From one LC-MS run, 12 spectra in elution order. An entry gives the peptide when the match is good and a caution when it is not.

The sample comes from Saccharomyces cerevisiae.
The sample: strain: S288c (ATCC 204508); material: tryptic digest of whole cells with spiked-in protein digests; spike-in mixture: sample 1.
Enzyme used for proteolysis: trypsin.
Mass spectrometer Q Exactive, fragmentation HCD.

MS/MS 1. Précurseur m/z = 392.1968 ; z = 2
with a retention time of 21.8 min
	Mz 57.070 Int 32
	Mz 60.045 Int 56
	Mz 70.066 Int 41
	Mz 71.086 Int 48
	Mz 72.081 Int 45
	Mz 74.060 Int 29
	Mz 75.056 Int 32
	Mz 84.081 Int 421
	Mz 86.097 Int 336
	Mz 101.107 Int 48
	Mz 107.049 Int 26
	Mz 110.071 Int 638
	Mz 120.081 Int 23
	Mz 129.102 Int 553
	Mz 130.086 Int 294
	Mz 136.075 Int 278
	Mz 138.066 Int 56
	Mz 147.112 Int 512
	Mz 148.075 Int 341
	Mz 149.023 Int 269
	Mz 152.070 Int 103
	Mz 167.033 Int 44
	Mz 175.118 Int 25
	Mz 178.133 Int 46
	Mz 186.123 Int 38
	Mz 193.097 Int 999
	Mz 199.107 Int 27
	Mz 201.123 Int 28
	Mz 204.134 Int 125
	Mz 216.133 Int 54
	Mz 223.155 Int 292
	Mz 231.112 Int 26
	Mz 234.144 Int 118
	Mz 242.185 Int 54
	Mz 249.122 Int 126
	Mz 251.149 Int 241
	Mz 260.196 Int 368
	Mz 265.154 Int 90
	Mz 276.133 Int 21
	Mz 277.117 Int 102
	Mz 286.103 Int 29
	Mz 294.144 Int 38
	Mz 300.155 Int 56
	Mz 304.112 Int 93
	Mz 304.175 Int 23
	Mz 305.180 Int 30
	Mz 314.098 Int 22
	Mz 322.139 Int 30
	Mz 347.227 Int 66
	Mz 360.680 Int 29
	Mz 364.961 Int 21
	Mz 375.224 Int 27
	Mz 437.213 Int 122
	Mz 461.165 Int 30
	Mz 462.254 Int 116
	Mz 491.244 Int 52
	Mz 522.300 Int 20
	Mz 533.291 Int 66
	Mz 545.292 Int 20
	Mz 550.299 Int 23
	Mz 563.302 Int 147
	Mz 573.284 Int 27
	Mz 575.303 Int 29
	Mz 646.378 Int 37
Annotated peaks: 147.112 -> y1 +K; 260.196 -> y2 +I; 347.227 -> y3 +S; 462.254 -> y4 +D; 322.139 -> b3 +SFS; 129.102 -> y1-18; 130.086 -> y1-17; 242.185 -> y2-18; 60.045 -> a1; 294.144 -> a3; 84.081 -> Imm-K-17; 86.097 -> Imm-L/I; 101.107 -> Imm-K; 120.081 -> Imm-F
Best hit: SFSDSIK
Chance of being right: 0.35
Also possible: another sequence or form (confidence 0.65)

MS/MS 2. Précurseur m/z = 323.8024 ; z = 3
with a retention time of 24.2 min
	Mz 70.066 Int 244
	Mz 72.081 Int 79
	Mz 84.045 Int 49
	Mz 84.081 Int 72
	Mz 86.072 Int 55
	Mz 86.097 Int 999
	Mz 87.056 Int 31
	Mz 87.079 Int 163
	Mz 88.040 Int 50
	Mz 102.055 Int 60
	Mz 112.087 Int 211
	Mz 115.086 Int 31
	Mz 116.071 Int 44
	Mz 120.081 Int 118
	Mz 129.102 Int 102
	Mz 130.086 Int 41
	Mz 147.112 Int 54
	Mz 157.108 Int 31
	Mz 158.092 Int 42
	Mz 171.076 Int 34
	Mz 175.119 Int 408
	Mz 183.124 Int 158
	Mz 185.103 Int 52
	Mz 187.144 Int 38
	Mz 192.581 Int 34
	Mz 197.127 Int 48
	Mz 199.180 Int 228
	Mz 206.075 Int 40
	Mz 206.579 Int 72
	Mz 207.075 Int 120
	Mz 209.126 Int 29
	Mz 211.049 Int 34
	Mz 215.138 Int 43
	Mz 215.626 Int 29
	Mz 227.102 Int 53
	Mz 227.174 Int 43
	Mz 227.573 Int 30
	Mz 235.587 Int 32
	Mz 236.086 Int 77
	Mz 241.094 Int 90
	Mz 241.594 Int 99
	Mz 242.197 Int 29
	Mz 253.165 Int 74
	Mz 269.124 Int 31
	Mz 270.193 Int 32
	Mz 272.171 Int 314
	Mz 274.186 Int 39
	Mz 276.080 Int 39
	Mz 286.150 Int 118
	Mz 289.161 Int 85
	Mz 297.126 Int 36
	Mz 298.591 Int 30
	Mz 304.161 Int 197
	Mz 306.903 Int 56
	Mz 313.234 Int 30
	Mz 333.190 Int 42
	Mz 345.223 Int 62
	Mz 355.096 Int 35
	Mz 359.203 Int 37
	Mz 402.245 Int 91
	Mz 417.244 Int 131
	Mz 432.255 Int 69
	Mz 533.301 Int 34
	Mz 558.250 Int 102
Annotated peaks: nothing assigned
Best hit: no peptide assigned

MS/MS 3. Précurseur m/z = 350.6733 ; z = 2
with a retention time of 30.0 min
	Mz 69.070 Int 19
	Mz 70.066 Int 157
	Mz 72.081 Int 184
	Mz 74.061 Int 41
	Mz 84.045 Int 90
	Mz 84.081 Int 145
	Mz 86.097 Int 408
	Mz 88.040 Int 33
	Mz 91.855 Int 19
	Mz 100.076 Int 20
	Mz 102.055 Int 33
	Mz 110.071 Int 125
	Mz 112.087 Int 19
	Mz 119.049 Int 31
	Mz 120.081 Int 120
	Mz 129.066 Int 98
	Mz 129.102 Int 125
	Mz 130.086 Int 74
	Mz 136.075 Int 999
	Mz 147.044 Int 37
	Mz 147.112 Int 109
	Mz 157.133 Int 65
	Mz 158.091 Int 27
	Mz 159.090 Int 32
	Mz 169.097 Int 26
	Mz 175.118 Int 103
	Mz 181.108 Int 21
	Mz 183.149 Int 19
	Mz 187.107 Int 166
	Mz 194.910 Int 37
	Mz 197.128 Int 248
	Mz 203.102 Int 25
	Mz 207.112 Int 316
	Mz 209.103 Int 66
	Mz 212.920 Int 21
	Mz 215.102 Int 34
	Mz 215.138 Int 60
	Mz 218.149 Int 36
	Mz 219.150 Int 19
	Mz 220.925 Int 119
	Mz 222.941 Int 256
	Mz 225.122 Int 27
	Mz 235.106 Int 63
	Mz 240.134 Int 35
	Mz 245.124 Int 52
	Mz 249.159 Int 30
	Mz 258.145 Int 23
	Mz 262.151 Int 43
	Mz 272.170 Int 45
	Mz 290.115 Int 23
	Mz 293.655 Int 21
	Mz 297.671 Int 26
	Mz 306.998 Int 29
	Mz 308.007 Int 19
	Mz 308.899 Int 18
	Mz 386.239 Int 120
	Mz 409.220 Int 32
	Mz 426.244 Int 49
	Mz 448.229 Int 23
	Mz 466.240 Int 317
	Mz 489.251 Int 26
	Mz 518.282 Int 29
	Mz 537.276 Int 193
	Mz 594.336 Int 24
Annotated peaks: nothing assigned
Best hit: no peptide assigned

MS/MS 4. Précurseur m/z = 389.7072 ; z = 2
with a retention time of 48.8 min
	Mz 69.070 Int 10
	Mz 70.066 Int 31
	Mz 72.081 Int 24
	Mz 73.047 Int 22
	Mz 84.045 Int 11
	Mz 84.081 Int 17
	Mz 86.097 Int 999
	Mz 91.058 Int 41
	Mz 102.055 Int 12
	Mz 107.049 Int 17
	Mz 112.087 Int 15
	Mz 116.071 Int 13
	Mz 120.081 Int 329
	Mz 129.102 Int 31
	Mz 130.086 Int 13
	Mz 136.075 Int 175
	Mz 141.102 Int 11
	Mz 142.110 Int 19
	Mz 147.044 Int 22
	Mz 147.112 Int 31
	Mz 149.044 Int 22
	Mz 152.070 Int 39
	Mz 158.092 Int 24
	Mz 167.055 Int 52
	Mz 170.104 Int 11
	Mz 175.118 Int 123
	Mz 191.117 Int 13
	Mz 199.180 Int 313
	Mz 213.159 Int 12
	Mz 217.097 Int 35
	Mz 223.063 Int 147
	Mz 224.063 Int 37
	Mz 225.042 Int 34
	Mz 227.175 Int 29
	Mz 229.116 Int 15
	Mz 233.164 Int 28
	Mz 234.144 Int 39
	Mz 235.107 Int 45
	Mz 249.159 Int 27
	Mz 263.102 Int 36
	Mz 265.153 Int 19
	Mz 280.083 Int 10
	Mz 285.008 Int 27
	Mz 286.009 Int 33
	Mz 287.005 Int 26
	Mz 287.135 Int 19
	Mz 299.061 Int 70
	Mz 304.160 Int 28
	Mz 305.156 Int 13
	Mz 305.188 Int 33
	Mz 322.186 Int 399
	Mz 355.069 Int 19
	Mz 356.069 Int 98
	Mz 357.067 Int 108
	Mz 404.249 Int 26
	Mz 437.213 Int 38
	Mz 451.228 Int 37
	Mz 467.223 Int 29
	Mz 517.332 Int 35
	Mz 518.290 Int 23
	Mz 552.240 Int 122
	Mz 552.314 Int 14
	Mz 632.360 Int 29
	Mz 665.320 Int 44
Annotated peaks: nothing assigned
Best hit: no reliable match

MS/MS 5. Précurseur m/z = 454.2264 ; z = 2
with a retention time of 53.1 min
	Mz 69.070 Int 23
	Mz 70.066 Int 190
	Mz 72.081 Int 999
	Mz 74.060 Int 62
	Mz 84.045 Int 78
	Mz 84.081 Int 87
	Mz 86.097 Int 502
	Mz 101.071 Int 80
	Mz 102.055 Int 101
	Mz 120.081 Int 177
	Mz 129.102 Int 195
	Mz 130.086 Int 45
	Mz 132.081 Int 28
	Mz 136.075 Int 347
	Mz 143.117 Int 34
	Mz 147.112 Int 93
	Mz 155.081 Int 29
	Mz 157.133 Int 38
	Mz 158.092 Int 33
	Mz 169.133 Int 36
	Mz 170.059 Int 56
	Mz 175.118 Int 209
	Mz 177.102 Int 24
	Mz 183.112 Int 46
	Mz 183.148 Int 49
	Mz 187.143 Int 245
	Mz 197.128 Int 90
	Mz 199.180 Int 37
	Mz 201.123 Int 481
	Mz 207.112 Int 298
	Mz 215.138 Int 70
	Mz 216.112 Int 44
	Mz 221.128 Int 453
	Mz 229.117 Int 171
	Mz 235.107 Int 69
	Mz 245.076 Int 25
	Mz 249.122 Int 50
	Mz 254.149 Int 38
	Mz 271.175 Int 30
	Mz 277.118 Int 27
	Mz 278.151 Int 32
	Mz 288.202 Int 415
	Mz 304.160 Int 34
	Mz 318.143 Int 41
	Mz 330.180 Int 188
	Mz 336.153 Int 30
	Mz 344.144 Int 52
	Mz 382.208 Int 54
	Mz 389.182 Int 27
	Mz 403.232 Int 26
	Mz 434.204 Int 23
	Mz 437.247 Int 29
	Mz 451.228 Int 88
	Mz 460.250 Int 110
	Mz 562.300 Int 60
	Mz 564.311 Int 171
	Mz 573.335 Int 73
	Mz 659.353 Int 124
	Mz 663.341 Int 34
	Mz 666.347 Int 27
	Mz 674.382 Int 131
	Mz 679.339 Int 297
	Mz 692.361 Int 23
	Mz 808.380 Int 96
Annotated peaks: 175.118 -> y1 +R; 304.160 -> y2 +E; 451.228 -> y3 +F; 564.311 -> y4 +L; 679.339 -> y5 +D; 808.380 -> y6 +E; 229.117 -> b2 +VE; 344.144 -> b3 +D; 158.092 -> y1-17; 434.204 -> y3-17; 201.123 -> a2; 245.076 -> ED internal; 249.122 -> FE-28 internal; 277.118 -> FE internal; 72.081 -> Imm-V; 84.045 -> Imm-E-18; 86.097 -> Imm-L/I; 102.055 -> Imm-E; 120.081 -> Imm-F
Best hit: VEDLFER
Chance of being right: 0.95
Formula: C40H62N10O14
Protein's organism: Saccharomyces cerevisiae

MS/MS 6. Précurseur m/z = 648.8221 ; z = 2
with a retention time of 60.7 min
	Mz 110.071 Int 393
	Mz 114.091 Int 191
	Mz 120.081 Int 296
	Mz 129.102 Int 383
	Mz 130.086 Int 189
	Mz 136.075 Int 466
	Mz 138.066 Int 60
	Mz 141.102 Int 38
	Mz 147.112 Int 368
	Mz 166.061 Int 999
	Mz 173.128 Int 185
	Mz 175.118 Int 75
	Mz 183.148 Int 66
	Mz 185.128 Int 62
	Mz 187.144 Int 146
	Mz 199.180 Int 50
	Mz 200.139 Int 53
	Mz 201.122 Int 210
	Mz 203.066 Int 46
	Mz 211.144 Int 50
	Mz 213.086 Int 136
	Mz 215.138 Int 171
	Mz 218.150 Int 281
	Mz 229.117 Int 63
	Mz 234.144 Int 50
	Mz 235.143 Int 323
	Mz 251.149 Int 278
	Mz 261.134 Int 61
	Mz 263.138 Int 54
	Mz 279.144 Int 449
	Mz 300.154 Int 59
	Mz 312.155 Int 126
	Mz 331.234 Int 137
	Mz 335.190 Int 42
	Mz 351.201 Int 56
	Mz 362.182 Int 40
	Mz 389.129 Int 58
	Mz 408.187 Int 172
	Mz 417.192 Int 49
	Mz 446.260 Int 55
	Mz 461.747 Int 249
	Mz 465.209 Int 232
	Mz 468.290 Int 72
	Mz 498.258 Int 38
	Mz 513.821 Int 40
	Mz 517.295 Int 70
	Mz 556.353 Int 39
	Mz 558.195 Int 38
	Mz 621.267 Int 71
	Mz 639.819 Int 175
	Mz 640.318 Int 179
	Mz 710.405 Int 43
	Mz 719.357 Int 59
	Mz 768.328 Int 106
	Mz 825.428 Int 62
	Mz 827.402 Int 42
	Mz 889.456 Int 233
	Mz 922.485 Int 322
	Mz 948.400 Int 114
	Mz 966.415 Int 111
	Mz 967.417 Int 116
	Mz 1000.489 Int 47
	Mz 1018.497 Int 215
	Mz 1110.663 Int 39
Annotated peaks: nothing assigned
Best hit: no reliable match

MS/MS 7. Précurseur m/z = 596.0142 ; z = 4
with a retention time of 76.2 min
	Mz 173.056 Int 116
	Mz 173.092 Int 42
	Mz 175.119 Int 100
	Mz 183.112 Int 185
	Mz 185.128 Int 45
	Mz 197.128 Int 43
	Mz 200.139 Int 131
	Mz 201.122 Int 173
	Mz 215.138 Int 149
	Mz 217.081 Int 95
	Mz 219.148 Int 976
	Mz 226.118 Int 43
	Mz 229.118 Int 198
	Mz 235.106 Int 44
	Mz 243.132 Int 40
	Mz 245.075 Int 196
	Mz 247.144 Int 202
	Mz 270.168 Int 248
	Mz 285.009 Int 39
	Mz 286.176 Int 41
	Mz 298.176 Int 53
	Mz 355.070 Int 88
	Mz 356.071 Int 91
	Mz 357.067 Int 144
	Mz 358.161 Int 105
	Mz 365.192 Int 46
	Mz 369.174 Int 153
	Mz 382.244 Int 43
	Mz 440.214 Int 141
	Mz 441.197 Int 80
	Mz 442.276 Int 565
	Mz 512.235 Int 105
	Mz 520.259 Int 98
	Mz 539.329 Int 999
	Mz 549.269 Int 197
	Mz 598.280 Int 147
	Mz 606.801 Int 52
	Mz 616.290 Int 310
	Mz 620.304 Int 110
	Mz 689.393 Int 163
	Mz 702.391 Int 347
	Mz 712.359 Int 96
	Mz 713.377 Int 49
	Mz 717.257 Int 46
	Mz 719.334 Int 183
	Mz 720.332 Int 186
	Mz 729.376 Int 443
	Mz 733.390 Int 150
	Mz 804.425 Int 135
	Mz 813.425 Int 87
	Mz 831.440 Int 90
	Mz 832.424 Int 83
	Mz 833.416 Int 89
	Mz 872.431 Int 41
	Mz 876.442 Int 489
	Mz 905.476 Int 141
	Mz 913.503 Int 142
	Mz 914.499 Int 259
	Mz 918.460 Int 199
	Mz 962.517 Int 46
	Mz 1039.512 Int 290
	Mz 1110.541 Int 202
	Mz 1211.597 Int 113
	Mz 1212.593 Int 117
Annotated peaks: nothing assigned
Best hit: no reliable match

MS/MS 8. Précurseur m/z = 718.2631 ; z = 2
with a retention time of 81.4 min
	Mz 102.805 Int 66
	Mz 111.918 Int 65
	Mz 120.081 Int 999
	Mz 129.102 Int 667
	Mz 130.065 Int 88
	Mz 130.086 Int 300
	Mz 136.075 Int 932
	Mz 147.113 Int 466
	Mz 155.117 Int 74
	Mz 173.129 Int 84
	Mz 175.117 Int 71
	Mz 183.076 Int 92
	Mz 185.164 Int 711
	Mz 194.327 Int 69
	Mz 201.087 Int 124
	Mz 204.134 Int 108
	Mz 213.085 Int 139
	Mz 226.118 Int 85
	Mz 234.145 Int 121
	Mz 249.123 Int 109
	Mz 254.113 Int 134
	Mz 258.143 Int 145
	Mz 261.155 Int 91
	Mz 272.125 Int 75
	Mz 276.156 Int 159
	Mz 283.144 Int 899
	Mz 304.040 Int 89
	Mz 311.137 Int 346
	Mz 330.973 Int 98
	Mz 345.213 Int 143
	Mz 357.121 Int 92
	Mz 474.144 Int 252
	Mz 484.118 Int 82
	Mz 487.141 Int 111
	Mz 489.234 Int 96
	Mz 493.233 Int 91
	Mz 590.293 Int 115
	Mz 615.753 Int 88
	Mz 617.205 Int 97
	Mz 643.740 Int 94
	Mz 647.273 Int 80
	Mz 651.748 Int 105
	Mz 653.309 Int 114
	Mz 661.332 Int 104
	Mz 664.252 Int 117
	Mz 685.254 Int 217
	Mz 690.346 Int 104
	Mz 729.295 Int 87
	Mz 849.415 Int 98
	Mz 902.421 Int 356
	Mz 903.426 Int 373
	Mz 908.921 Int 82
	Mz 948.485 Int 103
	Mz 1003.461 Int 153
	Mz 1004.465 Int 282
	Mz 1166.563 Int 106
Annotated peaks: nothing assigned
Best hit: unidentified

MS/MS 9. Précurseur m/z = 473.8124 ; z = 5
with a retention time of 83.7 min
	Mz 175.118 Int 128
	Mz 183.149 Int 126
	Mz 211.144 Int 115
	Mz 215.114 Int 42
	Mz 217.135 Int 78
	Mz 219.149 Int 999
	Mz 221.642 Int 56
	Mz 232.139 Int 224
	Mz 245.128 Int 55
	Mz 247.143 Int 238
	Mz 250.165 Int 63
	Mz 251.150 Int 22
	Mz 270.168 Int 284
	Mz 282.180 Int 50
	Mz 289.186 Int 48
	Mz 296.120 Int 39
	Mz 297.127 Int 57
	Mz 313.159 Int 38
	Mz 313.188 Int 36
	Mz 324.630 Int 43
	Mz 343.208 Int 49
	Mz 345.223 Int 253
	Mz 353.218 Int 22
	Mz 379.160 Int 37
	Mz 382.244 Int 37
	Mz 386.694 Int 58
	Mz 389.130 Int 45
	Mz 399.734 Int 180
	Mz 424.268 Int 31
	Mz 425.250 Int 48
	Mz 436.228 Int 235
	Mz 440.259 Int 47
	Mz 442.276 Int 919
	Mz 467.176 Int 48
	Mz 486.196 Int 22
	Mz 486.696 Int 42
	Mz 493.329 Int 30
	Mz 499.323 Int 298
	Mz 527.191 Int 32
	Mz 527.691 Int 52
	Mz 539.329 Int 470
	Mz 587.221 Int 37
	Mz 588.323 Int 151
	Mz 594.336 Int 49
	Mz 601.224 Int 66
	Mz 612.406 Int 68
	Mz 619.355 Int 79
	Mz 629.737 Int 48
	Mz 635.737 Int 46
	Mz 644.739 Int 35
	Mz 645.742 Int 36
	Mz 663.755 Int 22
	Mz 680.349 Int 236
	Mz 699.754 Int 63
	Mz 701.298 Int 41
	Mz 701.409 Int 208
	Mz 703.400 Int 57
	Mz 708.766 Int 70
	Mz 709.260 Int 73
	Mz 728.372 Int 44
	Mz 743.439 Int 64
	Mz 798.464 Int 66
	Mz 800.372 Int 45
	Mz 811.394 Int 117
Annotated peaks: nothing assigned
Best hit: unassigned

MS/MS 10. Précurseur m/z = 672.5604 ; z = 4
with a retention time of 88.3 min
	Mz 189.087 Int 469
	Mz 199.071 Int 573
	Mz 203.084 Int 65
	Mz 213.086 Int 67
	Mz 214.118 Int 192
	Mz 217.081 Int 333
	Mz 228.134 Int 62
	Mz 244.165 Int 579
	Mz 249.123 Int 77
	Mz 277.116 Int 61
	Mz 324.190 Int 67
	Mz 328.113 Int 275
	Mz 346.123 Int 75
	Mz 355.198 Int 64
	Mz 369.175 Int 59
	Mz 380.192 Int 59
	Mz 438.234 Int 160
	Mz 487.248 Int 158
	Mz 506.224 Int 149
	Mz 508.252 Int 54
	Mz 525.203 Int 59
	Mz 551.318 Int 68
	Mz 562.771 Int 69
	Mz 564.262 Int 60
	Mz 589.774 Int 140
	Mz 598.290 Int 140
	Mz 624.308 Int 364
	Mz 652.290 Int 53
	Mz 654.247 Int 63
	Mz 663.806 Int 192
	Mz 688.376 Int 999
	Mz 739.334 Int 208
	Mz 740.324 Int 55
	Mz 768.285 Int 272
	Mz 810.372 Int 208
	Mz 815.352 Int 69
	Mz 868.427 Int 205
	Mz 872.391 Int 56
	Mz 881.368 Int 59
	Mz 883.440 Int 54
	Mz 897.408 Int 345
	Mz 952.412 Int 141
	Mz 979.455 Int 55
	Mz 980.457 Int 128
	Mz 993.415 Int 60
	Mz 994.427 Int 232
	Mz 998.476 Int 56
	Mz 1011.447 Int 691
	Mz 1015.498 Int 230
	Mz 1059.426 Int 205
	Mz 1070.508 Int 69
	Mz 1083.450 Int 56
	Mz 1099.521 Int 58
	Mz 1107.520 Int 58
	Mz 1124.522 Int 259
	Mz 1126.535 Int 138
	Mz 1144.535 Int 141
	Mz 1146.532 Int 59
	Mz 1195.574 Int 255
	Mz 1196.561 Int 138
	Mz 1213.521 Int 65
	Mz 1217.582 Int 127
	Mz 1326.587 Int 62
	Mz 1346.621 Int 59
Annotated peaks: nothing assigned
Best hit: unknown

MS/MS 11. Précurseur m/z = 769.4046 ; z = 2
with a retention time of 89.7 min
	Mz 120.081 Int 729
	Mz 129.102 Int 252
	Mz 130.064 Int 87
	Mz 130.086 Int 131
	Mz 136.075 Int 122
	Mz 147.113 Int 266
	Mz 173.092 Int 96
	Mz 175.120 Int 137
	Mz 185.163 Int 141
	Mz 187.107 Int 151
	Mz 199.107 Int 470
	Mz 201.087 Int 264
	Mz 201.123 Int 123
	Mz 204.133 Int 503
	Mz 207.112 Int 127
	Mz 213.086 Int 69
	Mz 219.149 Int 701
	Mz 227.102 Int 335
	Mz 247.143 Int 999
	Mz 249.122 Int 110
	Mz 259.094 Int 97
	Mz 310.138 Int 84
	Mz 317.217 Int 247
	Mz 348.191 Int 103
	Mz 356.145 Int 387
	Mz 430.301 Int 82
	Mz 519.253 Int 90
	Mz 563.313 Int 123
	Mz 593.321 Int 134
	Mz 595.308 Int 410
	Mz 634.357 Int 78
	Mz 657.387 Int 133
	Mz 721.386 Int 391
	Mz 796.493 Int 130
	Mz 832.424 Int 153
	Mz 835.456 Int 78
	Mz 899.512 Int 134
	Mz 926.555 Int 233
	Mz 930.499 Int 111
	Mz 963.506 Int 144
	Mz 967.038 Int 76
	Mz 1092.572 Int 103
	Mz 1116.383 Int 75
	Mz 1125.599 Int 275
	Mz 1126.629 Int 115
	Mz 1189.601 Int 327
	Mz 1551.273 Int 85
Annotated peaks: nothing assigned
Best hit: no reliable match

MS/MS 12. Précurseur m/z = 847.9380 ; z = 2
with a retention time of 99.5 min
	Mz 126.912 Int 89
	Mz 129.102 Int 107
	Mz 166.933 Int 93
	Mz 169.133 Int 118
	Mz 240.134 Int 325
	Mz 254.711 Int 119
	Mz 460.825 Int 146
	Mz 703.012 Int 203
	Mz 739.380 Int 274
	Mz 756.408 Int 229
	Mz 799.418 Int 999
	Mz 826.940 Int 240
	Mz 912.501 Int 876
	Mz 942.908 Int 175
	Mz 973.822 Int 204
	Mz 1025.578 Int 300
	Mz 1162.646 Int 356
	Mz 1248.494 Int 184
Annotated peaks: nothing assigned
Best hit: no confident match